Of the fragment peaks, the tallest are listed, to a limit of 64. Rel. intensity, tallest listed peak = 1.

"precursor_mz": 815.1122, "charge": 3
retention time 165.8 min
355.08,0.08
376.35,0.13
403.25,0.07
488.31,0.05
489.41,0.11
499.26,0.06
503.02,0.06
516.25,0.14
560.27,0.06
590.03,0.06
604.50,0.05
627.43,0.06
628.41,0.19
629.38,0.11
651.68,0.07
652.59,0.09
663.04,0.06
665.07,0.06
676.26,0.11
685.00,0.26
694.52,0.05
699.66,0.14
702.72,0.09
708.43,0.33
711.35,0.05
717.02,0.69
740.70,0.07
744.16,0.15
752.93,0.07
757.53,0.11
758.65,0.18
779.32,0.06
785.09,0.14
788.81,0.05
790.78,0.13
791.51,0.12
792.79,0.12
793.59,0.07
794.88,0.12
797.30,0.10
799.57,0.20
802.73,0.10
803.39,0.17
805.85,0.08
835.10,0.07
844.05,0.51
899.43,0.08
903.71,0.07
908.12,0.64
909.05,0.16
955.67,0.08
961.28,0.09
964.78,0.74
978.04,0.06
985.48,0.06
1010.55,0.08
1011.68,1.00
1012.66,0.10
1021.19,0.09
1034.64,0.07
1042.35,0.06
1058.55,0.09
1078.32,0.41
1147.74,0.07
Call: C(+57.02)QNILQGNFK(+229.16)PDFYLK(+229.16) 0.99
Mods: carbamidomethylation on C1, a TMT 6/10/11-plex tag on K10 and a TMT 6/10/11-plex tag on K16; Chemical formula: C107[13C]8H177N25[15N]2O29S; Share of listed intensity explained: 60%; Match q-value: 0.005; Protein match: Cytokine-like nuclear factor N-PAC (GLYR1, Q49A26); Location: 486-501
Explained peaks: 376.35 (y1) | 403.25 (b3) | 488.31 (a4) | 489.41 (y2) | 499.26 (b4-NH3) | 516.25 (b4) | 652.59 (y3) | 685.00 (y7²⁺) | 717.02 (b10²⁺) | 758.65 (y8²⁺) | 799.57 (y4) | 835.10 (y10-H2O²⁺) | 844.05 (y10²⁺) | 908.12 (y11²⁺) | 955.67 (y12-H2O²⁺) | 964.78 (y12²⁺) | 978.04 (b14²⁺) | 1011.68 (y6) | 1012.66 (y6 M+1) | 1021.19 (y13²⁺) | 1034.64 (b15²⁺) | 1058.55 (b9-NH3) | 1078.32 (y14²⁺)

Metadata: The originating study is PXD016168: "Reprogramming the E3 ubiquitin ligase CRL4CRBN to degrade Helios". The sample originates from Homo sapiens. Sample details: run type: fraction series; strain: Jurkat; material: cells; health: T-cell acute lymphoblastic leukemia cell line; time: 4 hours; tmt channels: vehicle (DMSO) x3, ALV1 1 µM, ALV2 1 µM; fraction: 18. Digestion of the proteins employed trypsin. These are CID spectra acquired on Orbitrap Fusion Lumos. Expect fragment mass errors of up to 0.5 m/z.